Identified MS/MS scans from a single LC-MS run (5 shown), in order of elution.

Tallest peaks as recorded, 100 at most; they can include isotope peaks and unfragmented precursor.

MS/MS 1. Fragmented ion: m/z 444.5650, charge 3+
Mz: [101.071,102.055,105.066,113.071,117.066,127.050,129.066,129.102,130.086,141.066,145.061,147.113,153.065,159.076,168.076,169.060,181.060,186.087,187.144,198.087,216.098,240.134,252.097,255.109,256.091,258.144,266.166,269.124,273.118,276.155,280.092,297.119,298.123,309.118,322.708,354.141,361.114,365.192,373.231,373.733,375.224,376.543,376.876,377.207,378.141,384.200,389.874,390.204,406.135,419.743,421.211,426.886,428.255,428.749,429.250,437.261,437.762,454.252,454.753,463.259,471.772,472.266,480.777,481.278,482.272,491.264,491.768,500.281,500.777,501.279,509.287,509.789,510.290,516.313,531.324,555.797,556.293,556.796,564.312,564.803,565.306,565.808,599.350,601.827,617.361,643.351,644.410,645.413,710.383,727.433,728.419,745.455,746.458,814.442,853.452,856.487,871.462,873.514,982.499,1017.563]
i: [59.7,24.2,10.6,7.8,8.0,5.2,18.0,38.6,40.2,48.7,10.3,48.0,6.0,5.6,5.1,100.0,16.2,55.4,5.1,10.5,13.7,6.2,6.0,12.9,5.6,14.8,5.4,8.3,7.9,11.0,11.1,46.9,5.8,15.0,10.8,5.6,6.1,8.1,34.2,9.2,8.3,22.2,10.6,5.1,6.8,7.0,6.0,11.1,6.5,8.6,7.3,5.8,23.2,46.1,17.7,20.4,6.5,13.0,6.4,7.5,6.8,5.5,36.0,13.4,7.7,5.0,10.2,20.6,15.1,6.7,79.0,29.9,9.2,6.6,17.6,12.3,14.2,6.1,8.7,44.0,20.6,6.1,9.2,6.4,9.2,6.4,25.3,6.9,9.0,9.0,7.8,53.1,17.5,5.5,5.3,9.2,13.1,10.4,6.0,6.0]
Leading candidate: EGQGSQTLRVEK
Certainty: 90%
Runners-up: n/a
Interpreted peaks:
mz,ion
101.071,imm Q
102.055,a1
117.066,internal GS-CO
127.050,internal GS-H2O
129.102,y1-H2O
130.086,y1-NH3
145.061,internal GS
147.113,y1
159.076,a2
169.060,b2-H2O
186.087,internal GQ
198.087,internal SQ-H2O
216.098,internal SQ
255.109,internal QGS-H2O
258.144,y2-H2O
266.166,y4^2
273.118,internal QGS
276.155,y2
297.119,b3-H2O
298.123,b3-H2O 13C
322.708,y5^2
354.141,b4-H2O
373.231,y6^2
373.733,y6^2 13C
375.224,y3
428.255,y7-H2O^2
428.749,y7-NH3^2
429.250,y7-NH3^2 13C
437.261,y7^2
437.762,y7^2 13C
471.772,y8-H2O^2
472.266,y8-NH3^2
480.777,y8^2
481.278,y8^2 13C
500.281,y9-H2O^2
509.287,y9^2
509.789,y9^2 13C
510.290,y9^2 13C2
531.324,y4
564.312,y10-H2O^2
564.803,y10-NH3^2
565.306,y10-NH3^2 13C
565.808,y10-NH3^2 13C2
601.827,y11^2
644.410,y5
645.413,y5 13C
745.455,y6
746.458,y6 13C
856.487,y7-NH3
873.514,y7
1017.563,y9

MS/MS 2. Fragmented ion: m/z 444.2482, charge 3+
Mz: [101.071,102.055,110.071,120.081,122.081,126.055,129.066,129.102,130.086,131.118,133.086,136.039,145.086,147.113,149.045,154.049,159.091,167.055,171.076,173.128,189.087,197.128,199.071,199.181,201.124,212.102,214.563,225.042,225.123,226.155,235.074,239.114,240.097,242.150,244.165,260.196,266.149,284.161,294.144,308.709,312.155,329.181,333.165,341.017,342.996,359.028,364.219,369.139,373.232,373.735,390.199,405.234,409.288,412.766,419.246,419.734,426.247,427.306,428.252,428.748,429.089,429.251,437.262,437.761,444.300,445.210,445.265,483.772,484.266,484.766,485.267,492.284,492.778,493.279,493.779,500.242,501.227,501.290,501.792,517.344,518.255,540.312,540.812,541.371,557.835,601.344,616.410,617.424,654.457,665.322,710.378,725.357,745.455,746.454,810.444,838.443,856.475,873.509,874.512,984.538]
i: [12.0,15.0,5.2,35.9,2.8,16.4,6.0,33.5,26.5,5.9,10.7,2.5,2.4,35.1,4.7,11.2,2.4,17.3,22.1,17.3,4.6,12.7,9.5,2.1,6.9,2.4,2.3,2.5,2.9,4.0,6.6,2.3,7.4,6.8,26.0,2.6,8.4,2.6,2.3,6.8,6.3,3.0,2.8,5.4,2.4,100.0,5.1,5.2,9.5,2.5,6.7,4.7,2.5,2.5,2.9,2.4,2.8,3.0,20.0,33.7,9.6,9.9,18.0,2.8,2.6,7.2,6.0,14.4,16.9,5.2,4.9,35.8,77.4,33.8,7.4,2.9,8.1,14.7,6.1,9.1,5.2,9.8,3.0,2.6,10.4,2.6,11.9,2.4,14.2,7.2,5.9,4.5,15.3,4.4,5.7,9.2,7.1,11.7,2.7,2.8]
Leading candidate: ESLQQEVRTLK
Certainty: 99%
Runners-up: n/a
Interpreted peaks:
mz,ion
101.071,imm Q
102.055,a1
129.102,y1-H2O
130.086,y1-NH3
147.113,y1
189.087,a2
199.071,b2-H2O
260.196,y2
308.709,y5^2
312.155,b3-H2O
329.181,internal SLQ
364.219,y6-H2O^2
373.232,y6^2
373.735,y6^2 13C
428.252,y7-H2O^2
428.748,y7-NH3^2
429.251,y7-NH3^2 13C
437.262,y7^2
437.761,y7^2 13C
492.284,y8-H2O^2
492.778,y8-NH3^2
493.279,y8-NH3^2 13C
493.779,y8-NH3^2 13C2
501.290,y8^2
501.792,y8^2 13C
517.344,y4
557.835,y9^2
601.344,y10^2
616.410,y5
745.455,y6
746.454,y6 13C
856.475,y7-NH3
873.509,y7
874.512,y7 13C
984.538,y8-NH3

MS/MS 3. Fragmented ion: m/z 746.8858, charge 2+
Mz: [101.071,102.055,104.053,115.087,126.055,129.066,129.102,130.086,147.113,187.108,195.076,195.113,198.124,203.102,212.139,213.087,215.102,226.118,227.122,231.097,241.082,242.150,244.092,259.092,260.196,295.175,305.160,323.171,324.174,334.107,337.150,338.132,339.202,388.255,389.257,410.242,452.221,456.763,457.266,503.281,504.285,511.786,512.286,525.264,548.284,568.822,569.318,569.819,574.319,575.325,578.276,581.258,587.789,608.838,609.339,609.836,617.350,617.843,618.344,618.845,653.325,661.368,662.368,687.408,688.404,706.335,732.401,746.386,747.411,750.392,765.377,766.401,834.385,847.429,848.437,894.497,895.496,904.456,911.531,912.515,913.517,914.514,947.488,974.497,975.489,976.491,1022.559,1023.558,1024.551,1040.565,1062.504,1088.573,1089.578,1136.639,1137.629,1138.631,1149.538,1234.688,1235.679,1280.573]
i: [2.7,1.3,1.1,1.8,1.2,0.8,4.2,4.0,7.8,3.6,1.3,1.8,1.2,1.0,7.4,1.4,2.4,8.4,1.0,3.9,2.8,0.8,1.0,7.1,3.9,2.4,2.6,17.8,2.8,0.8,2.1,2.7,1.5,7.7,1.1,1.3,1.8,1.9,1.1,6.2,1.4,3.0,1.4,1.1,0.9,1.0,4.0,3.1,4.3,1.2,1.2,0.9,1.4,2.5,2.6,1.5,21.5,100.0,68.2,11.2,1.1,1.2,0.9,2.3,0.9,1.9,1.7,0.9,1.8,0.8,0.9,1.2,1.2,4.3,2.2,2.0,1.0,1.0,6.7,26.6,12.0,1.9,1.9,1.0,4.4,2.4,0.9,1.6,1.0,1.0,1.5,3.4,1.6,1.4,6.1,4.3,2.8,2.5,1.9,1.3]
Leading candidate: EEPPQPQLAN[+0.9840]GALK
Certainty: 99%
Runners-up: n/a
Interpreted peaks:
mz,ion
101.071,imm Q
102.055,a1
129.066,internal GA
129.102,y1-H2O
130.086,y1-NH3
147.113,y1
195.113,internal PP
198.124,internal PQ-CO
226.118,internal PQ
227.122,internal PQ 13C
231.097,a2
241.082,b2-H2O
242.150,internal QL
244.092,internal AN[+0.9840]G
259.092,b2
260.196,y2
323.171,internal PPQ
324.174,internal PPQ 13C
338.132,b3-H2O
339.202,internal PQL
388.255,y4
389.257,y4 13C
410.242,internal PQLA
456.763,y9^2
457.266,y9^2 13C
503.281,y5
504.285,y5 13C
525.264,internal PQLAN[+0.9840]
548.284,internal PPQPQ
569.318,y11^2
569.819,y11^2 13C
574.319,y6
575.325,y6 13C
581.258,b5
609.339,y12-NH3^2
609.836,y12-NH3^2 13C
617.843,y12^2
618.344,y12^2 13C
618.845,y12^2 13C2
661.368,internal PPQPQL
662.368,internal PPQPQL 13C
687.408,y7
912.515,y9
913.517,y9 13C
914.514,y9 13C2
1023.558,y10-NH3
1040.565,y10
1137.629,y11
1138.631,y11 13C
1234.688,y12

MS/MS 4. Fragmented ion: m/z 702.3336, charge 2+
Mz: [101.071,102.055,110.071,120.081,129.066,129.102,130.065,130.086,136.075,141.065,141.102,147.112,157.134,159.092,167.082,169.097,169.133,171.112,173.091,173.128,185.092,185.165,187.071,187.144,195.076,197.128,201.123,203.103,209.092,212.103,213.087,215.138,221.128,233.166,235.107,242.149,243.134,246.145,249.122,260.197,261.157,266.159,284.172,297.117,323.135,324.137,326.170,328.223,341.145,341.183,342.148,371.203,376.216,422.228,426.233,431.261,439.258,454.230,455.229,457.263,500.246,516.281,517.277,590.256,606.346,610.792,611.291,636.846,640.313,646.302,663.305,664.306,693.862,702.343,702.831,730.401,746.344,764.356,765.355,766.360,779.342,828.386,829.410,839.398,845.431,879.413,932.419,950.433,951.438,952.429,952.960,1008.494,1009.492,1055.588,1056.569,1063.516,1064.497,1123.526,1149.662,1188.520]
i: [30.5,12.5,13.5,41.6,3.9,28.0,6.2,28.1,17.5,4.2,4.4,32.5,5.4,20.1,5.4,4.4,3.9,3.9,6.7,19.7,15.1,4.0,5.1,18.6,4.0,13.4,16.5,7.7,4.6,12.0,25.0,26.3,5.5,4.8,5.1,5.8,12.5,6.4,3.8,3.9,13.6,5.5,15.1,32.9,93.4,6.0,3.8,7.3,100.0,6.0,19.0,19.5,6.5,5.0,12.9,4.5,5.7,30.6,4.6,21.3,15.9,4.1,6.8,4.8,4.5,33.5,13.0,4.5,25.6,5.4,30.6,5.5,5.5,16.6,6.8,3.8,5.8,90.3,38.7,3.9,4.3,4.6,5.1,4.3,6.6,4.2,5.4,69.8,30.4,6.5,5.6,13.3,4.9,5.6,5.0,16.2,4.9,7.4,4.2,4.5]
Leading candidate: [-17.0265]-QTQLWTYESHK
Certainty: 99%
Runners-up: n/a
Interpreted peaks:
mz,ion
101.071,imm Q
102.055,imm E
110.071,imm H
129.102,y1-H2O
130.086,y1-NH3
136.075,imm Y
147.112,y1
159.092,imm W
185.092,a2
195.076,b2-H2O
213.087,b2
242.149,internal QL
266.159,y2-H2O
284.172,y2
323.135,b3-H2O
324.137,b3-H2O 13C
341.145,b3
342.148,b3 13C
371.203,y3
426.233,a4
454.230,b4
455.229,b4 13C
500.246,y4
640.313,b5
663.305,y5
664.306,y5 13C
746.344,y6-H2O
764.356,y6
765.355,y6 13C
766.360,y6 13C2
932.419,y7-H2O
950.433,y7
951.438,y7 13C
1063.516,y8

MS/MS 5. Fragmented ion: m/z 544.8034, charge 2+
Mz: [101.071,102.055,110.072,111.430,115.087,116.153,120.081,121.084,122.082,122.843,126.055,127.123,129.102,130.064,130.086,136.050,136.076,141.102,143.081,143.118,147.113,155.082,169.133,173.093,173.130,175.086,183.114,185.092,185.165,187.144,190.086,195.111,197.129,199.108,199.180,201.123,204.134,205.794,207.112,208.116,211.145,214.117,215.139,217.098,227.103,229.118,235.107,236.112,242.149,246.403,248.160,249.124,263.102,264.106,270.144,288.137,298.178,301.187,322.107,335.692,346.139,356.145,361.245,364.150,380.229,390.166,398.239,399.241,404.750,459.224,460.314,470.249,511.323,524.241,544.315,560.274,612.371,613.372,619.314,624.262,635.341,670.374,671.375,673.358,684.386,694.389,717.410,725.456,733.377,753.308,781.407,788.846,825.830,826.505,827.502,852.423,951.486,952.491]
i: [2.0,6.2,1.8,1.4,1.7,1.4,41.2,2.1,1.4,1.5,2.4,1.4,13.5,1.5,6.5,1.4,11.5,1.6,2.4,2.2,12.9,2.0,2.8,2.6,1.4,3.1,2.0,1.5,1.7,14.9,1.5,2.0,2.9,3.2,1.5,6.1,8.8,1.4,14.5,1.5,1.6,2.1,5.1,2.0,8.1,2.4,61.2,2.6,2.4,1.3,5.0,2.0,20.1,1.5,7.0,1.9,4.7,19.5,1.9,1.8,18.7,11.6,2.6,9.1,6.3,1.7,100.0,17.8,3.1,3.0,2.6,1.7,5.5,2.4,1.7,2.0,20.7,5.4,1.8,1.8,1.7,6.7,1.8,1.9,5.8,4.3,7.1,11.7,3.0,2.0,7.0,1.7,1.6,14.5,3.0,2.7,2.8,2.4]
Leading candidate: DFTLTLPPGK
Certainty: 99%
Runners-up: n/a
Interpreted peaks:
mz,ion
120.081,imm F
121.084,imm F 13C
129.102,y1-H2O
130.086,y1-NH3
147.113,y1
155.082,internal PG
187.144,internal TL-CO
195.111,internal PP
197.129,internal TL-H2O
204.134,y2
211.145,internal LP
215.139,internal TL
235.107,a2
236.112,a2 13C
249.124,internal FT
263.102,b2
264.106,b2 13C
298.178,y6-NH3^2
301.187,y3
346.139,b3-H2O
364.150,b3
380.229,y4-H2O
398.239,y4
399.241,y4 13C
404.750,y8-H2O^2
459.224,b4-H2O
511.323,y5
560.274,b5-H2O
612.371,y6
613.372,y6 13C
673.358,b6-H2O
725.456,y7
826.505,y8
827.502,y8 13C

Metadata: This one is from Homo sapiens. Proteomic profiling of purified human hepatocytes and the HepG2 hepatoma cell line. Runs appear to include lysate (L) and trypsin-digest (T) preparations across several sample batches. Experimental condition: method: Q Exactive, LC-MS/MS. The enzyme used for digestion was trypsin. Fragmentation mode: HCD.